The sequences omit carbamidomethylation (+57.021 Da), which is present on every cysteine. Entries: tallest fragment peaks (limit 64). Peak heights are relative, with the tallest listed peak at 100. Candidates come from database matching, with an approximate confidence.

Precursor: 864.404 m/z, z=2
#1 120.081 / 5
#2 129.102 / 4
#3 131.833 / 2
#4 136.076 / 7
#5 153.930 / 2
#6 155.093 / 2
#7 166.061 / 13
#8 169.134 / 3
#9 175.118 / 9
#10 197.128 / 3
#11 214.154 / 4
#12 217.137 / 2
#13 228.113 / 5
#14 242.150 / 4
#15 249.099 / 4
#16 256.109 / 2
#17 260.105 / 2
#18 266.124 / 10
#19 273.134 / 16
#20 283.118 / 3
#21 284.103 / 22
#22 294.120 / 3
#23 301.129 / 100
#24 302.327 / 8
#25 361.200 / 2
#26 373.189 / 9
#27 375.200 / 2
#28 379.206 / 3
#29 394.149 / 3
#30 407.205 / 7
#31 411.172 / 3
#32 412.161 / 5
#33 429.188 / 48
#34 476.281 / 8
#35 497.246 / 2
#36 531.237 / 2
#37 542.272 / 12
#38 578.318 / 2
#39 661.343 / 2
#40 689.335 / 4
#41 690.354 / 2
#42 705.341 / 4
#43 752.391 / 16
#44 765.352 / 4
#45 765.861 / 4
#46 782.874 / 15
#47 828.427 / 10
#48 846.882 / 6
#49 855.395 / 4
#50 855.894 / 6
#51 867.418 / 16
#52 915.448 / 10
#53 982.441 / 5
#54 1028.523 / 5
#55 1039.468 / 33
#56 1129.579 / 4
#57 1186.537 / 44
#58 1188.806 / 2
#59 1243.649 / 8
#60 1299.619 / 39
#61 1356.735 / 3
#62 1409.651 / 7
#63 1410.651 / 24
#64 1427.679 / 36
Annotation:
175.118	y1
476.281	y4
752.391	y6
867.418	y7
982.441	y8
1039.468	y9
1186.537	y10
1299.619	y11
1427.679	y12
782.874	y13²⁺
301.129	b2
429.188	b3
542.272	b4
689.335	b5
1410.651	y12-NH3
705.341	y12-H2O²⁺
283.118	b2-H2O
411.172	b3-H2O
412.161	b3-NH3
273.134	a2
661.343	a5
855.395	p-H2O²⁺
855.894	p-NH3²⁺
214.154	QL-CO internal
242.150	QL internal
266.124	HQ internal
379.206	HQL internal
120.081	imm(F)
136.076	imm(Y)
Assignment: YHQLFGDDFESTLR
Est. probability: 99%
Other contenders: -
Mods: none
Calculated mass: 1726.7951 Da
Matched intensity: 74%
Bond coverage: 10 of 13
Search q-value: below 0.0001
Observed mass: 1726.793 Da
Stretches of unproven order: F9-E10, S11-L13
Likely also present: IMQINTLSPQLDEAR (2+, m/z 864.95): b3 373.189, y3 375.200, y8 915.448, y10 1129.579

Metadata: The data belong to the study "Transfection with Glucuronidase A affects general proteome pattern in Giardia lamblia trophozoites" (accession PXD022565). Origin (species): Giardia duodenalis assemblage B. Digested with trypsin. Instrument: Q Exactive HF (fragmentation by HCD).